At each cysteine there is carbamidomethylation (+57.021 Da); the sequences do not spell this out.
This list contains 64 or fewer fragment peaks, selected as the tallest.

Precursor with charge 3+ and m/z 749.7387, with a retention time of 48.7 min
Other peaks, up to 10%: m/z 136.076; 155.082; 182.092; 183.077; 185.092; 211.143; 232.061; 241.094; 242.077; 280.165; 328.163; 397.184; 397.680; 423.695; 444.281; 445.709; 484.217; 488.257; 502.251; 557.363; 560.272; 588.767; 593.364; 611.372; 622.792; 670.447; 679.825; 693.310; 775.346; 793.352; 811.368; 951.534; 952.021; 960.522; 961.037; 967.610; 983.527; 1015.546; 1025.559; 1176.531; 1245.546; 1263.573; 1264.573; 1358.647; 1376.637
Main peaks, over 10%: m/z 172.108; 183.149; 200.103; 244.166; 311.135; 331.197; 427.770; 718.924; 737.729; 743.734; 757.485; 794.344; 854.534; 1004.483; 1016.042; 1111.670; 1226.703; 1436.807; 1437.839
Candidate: QAQGSTHTPIN[+0.9840]GSLPSLLLSPK
Chance of being right: 99%
Elemental formula: C98H163N27O33
Calculated mass: 2246.1907 Da
Backbone bonds with an ion: 13 of 21
Protein match: Rho guanine nucleotide exchange factor 25 (ARHGEF25, Q86VW2)
Location: 510-531
Observed mass: 2246.194 Da
Order not fixed by the main ion series: Q1-A2, G4-T8, P9-I10, G12-S13, P21-K22
Fragment annotation:
244.166,y2
331.197,y3
444.281,y4
557.363,y5
670.447,y6
757.485,y7
854.534,y8
427.770,y8 2+
967.610,y9
1111.670,y11
1226.703,y12
718.924,y14 2+
960.522,y19 2+
200.103,b2
328.163,b3
811.368,b8
952.021,y19-NH3 2+
1015.546,y20-H2O 2+
1016.042,y20-NH3 2+
182.092,b2-H2O
183.077,b2-NH3
311.135,b3-NH3
793.352,b8-H2O
794.344,b8-NH3
397.184,b8-H2O 2+
397.680,b8-NH3 2+
445.709,b9-H2O 2+
1004.483,b10-NH3
502.251,b10-H2O 2+
1176.531,b12-NH3
588.767,b12-NH3 2+
1263.573,b13-NH3
1376.637,b14-NH3
172.108,a2
743.734,parent-H2O 3+
183.149,internal-PI-CO
185.092,internal-PS
211.143,internal-PI
611.372,internal-PSLLLS
1264.573,b13-NH3 13C

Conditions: The sample material stems from Homo sapiens. Fragmentation mode: HCD.